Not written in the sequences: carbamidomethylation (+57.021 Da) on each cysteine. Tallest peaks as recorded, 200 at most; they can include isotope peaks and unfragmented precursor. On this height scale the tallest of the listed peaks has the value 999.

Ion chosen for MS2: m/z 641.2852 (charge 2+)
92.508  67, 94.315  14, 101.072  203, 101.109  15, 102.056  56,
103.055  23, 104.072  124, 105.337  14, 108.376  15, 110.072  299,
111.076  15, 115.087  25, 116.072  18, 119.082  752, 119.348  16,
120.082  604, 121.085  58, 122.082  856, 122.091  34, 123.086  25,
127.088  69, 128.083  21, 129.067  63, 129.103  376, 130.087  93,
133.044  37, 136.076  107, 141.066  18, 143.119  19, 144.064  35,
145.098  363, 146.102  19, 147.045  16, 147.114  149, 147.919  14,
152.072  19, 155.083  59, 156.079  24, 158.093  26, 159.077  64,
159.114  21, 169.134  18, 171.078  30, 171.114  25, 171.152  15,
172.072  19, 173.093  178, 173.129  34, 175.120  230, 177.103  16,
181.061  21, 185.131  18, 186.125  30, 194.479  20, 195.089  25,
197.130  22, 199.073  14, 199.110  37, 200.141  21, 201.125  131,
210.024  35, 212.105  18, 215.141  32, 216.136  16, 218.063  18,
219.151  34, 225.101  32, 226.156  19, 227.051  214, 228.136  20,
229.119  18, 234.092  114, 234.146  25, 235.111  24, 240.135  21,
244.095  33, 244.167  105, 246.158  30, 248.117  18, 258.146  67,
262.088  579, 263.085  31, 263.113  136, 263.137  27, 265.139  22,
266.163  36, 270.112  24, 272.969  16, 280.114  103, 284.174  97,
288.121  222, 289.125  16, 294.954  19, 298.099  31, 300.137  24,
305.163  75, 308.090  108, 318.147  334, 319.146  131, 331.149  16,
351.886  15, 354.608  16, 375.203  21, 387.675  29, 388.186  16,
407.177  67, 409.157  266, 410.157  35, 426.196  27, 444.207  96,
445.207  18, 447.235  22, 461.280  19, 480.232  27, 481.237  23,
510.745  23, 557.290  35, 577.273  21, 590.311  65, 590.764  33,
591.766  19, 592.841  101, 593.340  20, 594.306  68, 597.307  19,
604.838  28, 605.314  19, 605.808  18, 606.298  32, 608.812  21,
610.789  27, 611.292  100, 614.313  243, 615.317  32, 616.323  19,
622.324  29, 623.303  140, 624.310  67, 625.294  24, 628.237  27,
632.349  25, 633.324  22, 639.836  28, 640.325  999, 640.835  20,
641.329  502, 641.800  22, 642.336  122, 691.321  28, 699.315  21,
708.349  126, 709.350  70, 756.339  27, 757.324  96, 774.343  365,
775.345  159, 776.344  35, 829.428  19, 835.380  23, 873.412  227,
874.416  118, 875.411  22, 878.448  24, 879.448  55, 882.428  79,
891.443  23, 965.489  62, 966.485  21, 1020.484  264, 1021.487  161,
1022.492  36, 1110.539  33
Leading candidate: TCFVCGLCHK
Certainty: very strong
Elemental formula: C53H84N16O15S3; Calculated monoisotopic mass: 1280.5464 Da; Mass error: +7.4 ppm; Bond coverage: 9 of 9; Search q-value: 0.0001; Observed mass: 1280.556 Da; Order not fixed by the main ion series: none
Peak identities:
120.082: F immonium
262.088: b(2)
129.103: y(1)-H2O
774.343: y(6)
110.072: H immonium
409.157: b(3)
1020.484: y(8)
614.313: y(5)
873.412: y(7)
1021.487: y(8) isotope
775.345: y(6) isotope
147.114: y(1)
874.416: y(7) isotope
234.092: a(2)
284.174: y(2)
444.207: y(3)
757.324: y(6)-NH3
130.087: y(1)-NH3
407.177: CFV internal
121.085: F immonium isotope
133.044: C(cam) immonium
1022.492: y(8) 2nd isotope
266.163: y(2)-H2O
557.290: y(4)
776.344: y(6) 2nd isotope
410.157: b(3) isotope
590.764: y(9)²⁺
615.317: y(5) isotope
387.675: y(6)²⁺
426.196: y(3)-H2O
510.745: y(8)²⁺
616.323: y(5) 2nd isotope
445.207: y(3) isotope
331.149: CGL internal
111.076: H immonium isotope
101.109: K immonium

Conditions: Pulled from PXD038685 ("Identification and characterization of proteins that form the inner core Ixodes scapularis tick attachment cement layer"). The study covers Ixodes scapularis and Oryctolagus cuniculus. Protease used: trypsin. Spectrometer: Q Exactive HF.